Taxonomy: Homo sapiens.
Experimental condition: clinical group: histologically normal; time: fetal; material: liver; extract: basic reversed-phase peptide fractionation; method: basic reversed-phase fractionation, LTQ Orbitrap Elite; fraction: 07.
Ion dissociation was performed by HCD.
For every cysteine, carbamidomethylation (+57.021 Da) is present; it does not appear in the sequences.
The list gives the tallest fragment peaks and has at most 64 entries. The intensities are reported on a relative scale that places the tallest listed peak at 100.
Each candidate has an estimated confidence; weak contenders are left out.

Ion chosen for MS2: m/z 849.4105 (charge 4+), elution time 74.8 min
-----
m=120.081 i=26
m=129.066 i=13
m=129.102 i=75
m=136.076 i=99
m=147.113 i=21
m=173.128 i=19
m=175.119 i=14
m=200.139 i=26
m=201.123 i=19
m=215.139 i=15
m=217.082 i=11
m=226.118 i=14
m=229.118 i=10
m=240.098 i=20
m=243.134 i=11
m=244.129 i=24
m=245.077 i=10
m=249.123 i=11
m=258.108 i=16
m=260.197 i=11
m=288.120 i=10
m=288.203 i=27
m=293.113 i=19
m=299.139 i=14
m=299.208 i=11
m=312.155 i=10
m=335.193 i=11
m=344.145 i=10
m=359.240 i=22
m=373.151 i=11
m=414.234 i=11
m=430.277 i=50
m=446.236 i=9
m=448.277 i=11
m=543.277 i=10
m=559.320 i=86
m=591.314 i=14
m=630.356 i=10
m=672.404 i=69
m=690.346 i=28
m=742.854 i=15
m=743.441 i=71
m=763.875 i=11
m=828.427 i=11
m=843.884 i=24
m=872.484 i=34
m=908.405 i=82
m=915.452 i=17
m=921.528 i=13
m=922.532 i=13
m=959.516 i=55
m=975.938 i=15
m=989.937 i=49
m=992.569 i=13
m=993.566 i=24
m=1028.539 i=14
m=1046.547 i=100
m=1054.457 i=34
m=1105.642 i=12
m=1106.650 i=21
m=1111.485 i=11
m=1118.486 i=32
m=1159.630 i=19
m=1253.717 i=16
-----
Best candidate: AKVDEFPLCGHMVSDEYEQLSSEALEAARI, confident, 98%
Mods: only the fixed ones; Error: +8.0 ppm; Explained intensity: 69%; Cleavages seen: 20 of 29; Protein: Large ribosomal subunit protein uL16 (RPL10, P27635); Residues: 41-70; Organism: Homo sapiens; Precursor neutral mass: 3393.613 Da; Stretches of unproven order: A1-K2, P7-V13, S14-D15, R29-I30
Fragment annotation:
1046.547 → y(10)
136.076 → imm Y
559.320 → y(5)
908.405 → b(16) 2+
743.441 → y(7)
672.404 → y(6)
959.516 → y(9)
430.277 → y(4)
989.937 → b(17) 2+
1054.457 → b(18) 2+
872.484 → y(8)
1118.486 → b(19) 2+
690.346 → b(6)
288.203 → y(2)
120.081 → imm F
200.139 → b(2)
843.884 → b(15) 2+
359.240 → y(3)
240.098 → internal-EQ-H2O
1159.630 → y(11)
293.113 → internal-EY
258.108 → internal-EQ
215.139 → internal-LE-CO
742.854 → b(13) 2+
1028.539 → y(10)-H2O
414.234 → b(4)
299.208 → b(3)
217.082 → internal-SE
243.134 → internal-LE
543.277 → b(5)
344.145 → internal-VDE
245.077 → internal-DE
288.120 → internal-SEA
Probably mixed in: SLDKFLASVSTVLTSK [z=2] - y(1) 147.113, b(2) 201.123, y(3) 335.193, y(4) 448.277, b(5) 591.314, y(9) 921.528, y(10) 992.569, y(11) 1105.642